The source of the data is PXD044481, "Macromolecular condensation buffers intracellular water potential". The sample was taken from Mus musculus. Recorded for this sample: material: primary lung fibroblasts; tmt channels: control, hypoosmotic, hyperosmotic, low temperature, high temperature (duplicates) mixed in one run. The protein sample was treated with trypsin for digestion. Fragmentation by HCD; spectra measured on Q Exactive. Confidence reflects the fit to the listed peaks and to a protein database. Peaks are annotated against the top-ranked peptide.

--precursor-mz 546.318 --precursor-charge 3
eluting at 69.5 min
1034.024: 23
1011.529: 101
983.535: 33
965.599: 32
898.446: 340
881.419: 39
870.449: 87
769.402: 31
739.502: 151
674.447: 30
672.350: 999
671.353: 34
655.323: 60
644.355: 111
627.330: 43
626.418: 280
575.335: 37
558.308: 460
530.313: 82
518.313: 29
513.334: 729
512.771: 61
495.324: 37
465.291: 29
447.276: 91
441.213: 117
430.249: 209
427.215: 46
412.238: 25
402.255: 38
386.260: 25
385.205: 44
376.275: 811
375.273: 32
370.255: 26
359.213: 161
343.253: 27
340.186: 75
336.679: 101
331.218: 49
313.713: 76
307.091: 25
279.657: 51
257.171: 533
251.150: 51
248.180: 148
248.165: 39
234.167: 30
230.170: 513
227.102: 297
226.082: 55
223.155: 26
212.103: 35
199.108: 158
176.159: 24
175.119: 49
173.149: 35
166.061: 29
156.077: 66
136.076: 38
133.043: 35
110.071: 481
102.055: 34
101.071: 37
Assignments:
mz,ion
101.07,imm(Q)
102.06,imm(E)
110.07,imm(H)
199.11,internal PE-CO
212.10,internal NP
223.16,internal LH-CO
227.10,internal PE
230.17,whole tag
251.15,internal LH
257.17,y2^2+
313.71,y3^2+
331.22,a1
340.19,internal PEL
359.21,b1
370.26,y4^2+
376.28,y1
402.26,a2
412.24,b2-H2O
430.25,b2
495.32,y2-H2O
513.33,y2
530.31,a3
558.31,b3
626.42,y3
644.36,a4
655.32,b4-NH3
672.35,b4
739.50,y4
769.40,b5
870.45,a6
881.42,b6-NH3
898.45,b6
965.60,y6
983.54,a7
1011.53,b7
Leading candidate: [+229.1629]-EAQNPELLHK[+229.1629], 99%
Modified residues: a TMT 6/10/11-plex tag on the N-terminus and a TMT 6/10/11-plex tag on K10 | Calculated monoisotopic mass: 1635.9350 Da | Explained intensity: 84% | Bonds covered: 9 of 9 | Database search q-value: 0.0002 | Neutral mass: 1635.932 Da